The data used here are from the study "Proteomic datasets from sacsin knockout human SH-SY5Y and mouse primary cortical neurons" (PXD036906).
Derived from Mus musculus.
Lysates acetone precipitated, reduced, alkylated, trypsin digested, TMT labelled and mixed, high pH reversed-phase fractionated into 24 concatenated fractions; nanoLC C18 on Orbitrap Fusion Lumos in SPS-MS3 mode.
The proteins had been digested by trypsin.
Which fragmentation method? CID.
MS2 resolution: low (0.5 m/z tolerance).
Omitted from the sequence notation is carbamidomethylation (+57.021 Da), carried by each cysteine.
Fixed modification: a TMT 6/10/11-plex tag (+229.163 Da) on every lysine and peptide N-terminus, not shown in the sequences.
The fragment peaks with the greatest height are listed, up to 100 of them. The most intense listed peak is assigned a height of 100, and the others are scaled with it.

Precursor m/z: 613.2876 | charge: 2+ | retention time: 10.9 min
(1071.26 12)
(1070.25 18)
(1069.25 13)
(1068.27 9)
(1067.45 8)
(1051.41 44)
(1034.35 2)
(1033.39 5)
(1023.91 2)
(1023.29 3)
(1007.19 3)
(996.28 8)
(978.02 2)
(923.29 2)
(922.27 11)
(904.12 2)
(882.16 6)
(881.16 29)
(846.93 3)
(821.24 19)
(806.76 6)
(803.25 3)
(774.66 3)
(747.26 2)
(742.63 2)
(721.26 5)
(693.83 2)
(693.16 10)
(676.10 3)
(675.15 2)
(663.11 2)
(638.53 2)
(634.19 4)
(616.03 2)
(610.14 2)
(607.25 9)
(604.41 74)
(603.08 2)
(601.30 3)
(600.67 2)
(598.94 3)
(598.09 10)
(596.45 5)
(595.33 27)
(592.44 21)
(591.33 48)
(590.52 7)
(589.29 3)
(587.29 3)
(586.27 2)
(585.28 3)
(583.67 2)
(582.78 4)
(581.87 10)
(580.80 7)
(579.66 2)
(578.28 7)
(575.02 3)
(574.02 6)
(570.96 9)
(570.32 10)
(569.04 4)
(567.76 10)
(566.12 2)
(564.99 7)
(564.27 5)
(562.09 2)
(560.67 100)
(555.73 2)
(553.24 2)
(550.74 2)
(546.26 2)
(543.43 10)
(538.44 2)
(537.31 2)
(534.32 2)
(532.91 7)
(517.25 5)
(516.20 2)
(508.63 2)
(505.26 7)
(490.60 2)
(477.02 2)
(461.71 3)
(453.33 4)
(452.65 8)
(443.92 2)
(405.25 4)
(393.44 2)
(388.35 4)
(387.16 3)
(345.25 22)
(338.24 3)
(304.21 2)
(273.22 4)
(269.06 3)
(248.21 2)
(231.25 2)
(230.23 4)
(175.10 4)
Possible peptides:
1. DCSTQTER	very high, 99%
Mods: only the fixed ones | Chemical formula: C44[13C]4H81N14[15N]O20S | Mass error: -0.1 ppm | Explained intensity: 34% | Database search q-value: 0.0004 | From protein: Angiomotin (Amot, Q8VHG2) | Neutral mass: 1224.561 Da
Assigned peaks: 175.10 = y1, 345.25 = b1, 387.16 = y3-18, 405.25 = y3, 505.26 = b2, 516.20 = y4-17, 564.27 = a3, 574.02 = b3-18, 604.41 = precursor-18^2, 634.19 = y5, 693.16 = b4, 721.26 = y6, 803.25 = b5-18, 821.24 = b5, 881.16 = y7, 882.16 = y7 isotope, 922.27 = b6, 923.29 = b6 isotope, 1033.39 = b7-18, 1051.41 = b7